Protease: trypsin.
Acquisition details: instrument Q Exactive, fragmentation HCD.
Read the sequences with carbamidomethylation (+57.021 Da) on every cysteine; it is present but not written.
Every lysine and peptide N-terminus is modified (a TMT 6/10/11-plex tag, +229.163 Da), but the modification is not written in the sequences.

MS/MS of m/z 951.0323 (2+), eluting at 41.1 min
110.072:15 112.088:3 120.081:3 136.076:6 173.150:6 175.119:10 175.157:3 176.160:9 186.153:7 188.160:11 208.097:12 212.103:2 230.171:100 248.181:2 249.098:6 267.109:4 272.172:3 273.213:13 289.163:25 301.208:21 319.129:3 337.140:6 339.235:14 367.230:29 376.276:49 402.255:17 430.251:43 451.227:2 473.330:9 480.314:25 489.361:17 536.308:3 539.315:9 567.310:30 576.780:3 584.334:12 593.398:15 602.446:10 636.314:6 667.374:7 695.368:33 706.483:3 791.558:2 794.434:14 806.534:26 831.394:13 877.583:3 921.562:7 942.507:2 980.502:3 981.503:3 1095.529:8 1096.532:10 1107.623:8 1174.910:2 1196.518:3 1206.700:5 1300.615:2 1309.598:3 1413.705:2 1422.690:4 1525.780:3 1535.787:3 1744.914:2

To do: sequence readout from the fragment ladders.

A neutral mass of 1900.050 Da follows from the precursor at m/z 951.0323 with charge 2+.

y ladder from the C-terminus, baseline water + proton = 19.018:
y1 376.276: +357.258 = K(+229.16)
y2 489.361: +113.085 = L/I
y3 602.446: +113.085 = L/I
y5 806.534: +204.088 = a gap that fits F + G (order open)
y6 921.562: +115.028 = D
y? 1107.623: +186.061 = a gap that fits W, or A + D, or E + G (order open)
y? 1206.700: +99.077 = V
Beyond the last y ion, up to the whole peptide (MH+): 694.36 = a gap (residues unknown)

Start at 1.007 (a proton) and follow the b series from the N-terminus:
b1 301.208: +300.201 = A with the terminal +229.16
b2 430.251: +129.043 = E
b3 567.310: +137.059 = H
b4 695.368: +128.058 = Q
b5 794.434: +99.066 = V
b? 980.502: +186.068 = a gap that fits W, or A + D, or E + G (order open)
b? 1095.529: +115.027 = D
b? 1525.780: +430.251 = a gap (residues unknown)
Mass difference, last b ion to MH+ minus H2O: 357.27 = K(+229.16)

The steps fix AEHQV[gap 186.068]D[gap 204.088]LLK, where a mass stands for residues that they leave open. I and L are not distinguished.

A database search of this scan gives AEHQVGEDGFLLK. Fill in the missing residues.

186.068 Da is GE, whose residues add up to 186.064.
204.088 Da is GF, whose residues add up to 204.090.
The whole peptide comes to 1900.046 Da, against 1900.050 measured.

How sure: 99%
Fragment annotation: 230.17 [whole tag]; 376.28 [y1]; 430.25 [b2]; 695.37 [b4]; 567.31 [b3]; 806.53 [y5]; 301.21 [b1]; 489.36 [y2]; 402.26 [a2]; 110.07 [imm(H)]; 794.43 [b5]; 273.21 [a1]; 602.45 [y3]; 1096.53 [b8 isotope]; 539.32 [a3]; 1095.53 [b8]; 1107.62 [y8]; 921.56 [y6]; 667.37 [a4]; 249.10 [internal-EH-H2O]; 1206.70 [y9]; 267.11 [internal-EH]; 576.78 [b9(2+)]; 981.50 [b7 isotope]; 120.08 [imm(F)]; 1525.78 [b12]; 980.50 [b7]